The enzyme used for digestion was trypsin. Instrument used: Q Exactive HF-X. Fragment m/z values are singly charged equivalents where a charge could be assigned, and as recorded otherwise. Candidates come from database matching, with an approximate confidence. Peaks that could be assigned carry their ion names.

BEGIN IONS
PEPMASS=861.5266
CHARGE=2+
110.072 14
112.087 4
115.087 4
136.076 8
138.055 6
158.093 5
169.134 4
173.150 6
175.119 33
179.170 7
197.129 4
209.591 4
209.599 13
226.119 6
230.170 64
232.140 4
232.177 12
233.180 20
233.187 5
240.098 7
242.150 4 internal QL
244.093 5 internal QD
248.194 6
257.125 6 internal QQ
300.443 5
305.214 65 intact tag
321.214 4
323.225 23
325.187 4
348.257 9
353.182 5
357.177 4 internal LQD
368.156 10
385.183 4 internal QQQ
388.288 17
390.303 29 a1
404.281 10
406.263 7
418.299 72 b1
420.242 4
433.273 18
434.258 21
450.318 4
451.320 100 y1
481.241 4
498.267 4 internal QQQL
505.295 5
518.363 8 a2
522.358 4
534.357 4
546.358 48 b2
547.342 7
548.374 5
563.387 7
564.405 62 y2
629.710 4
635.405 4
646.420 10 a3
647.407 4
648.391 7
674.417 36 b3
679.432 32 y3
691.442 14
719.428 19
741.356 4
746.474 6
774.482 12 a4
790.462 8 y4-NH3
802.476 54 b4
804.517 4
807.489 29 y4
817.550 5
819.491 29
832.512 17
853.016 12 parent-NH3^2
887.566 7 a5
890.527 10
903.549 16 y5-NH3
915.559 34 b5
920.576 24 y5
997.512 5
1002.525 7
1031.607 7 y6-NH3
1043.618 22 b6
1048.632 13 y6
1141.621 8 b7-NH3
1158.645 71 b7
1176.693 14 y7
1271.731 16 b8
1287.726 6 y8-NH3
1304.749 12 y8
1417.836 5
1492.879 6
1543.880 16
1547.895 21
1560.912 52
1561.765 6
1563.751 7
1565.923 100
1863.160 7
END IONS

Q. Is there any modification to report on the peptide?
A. Yes, modified as follows: a TMTpro tag on the N-terminus and a TMTpro tag on K9.

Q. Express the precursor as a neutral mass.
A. 1721.039 Da = 2 × (m/z − 1.00728).

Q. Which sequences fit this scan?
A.
1. [TMTpro]-LQQQLQDIK[TMTpro] [99%]

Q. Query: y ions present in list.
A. y1, y2, y3, y4, y5, y6, y7 and y8.

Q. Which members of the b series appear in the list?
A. b1, b2, b3, b4, b5, b6, b7 and b8.